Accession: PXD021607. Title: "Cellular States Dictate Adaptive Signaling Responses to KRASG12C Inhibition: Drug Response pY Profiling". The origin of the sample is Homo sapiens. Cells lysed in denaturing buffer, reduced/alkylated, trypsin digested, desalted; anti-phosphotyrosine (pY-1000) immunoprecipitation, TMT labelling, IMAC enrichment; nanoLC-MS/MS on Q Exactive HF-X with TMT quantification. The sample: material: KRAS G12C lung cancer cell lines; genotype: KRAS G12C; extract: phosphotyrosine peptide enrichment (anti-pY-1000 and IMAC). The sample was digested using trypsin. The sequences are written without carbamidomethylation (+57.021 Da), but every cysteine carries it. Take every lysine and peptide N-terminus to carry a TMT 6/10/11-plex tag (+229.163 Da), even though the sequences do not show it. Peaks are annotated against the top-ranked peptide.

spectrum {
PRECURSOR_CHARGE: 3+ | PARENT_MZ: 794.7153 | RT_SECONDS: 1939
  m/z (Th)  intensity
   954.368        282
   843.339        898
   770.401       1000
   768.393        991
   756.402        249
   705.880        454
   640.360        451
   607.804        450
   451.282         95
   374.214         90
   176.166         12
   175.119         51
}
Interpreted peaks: 175.119 y_1+ +R, 374.214 y_3+ +AQ, 843.339 y_6+ +PY[+79.9663]E, 451.282 b_5++, 640.360 b_9++, 705.880 b_10++ +M, 770.401 b_11++ +E, 954.368 y_7-H2O+
ID: AGKGESAGYMEPY[+79.9663]EAQR
Probability correct: 0.90
Modified residues: phosphorylation on Y13 | Formula: C94[13C]8H159N24[15N]2O35PS | Explained intensity: 66% | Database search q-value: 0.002 | Protein: SH2 domain-containing adapter protein B (SHB, Q15464) | Residues the ladder does not order: A1-E5, S6-Y9, P12-E14, A15-Q16